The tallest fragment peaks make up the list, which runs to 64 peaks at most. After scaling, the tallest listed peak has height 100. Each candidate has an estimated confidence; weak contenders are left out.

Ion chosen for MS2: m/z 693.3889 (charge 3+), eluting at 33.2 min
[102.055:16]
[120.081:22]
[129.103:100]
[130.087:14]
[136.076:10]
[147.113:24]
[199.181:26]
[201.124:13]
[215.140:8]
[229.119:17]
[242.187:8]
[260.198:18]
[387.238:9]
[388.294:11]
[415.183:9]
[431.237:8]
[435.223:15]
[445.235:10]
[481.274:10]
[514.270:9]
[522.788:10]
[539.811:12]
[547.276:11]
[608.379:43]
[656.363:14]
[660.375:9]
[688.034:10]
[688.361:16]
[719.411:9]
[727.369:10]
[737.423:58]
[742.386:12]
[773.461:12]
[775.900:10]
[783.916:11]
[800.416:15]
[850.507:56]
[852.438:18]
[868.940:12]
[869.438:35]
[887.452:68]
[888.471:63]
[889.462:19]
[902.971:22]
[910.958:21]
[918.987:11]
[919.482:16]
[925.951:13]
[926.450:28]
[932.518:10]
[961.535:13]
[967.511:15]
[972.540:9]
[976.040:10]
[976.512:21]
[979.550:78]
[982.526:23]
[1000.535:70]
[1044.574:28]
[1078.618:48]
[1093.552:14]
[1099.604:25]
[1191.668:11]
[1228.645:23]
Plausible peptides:
#1 KIGDEISGSIVELEGYKLK [99%]
Mods: none; Elemental formula: C93H156N22O31; Theoretical neutral mass: 2077.1307 Da; Bonds covered: 12 of 18; Organism: Methanococcus maripaludis; Neutral mass: 2077.145 Da; Order not shown by the fragments: K1-I2, G3-I6, S7-G8, G15-Y16
Fragment assignments: imm. E = 102.055 | y1-H2O = 129.103 | y1-NH3 = 130.087 | imm. Y = 136.076 | y1 = 147.113 | int IS = 201.124 | int VE = 229.119 | b2 = 242.187 | y2 = 260.198 | y3 = 388.294 | int IGDE = 415.183 | b9-H2O^2 = 435.223 | y8-H2O^2 = 481.274 | y9^2 = 539.811 | y5 = 608.379 | b6 = 656.363 | y6-H2O = 719.411 | y6 = 737.423 | b8 = 800.416 | y7 = 850.507 | b9-H2O = 869.438 | b9 = 887.452 | y17^2 = 918.987 | y17^2 M+1 = 919.482 | y8-H2O = 961.535 | a10 = 972.540 | y8 = 979.550 | b10-H2O = 982.526 | b10 = 1000.535 | y9 = 1078.618 | b11 = 1099.604 | b12 = 1228.645

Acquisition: The study covers Nitratidesulfovibrio vulgaris str. Hildenborough and Methanococcus maripaludis S2. Recorded for this sample: material: whole cells; medium: CCMA medium, anaerobic, 37 °C; time: stationary phase. Digest: trypsin. Instrument used: Orbitrap Exploris 480. Fragmentation used: HCD.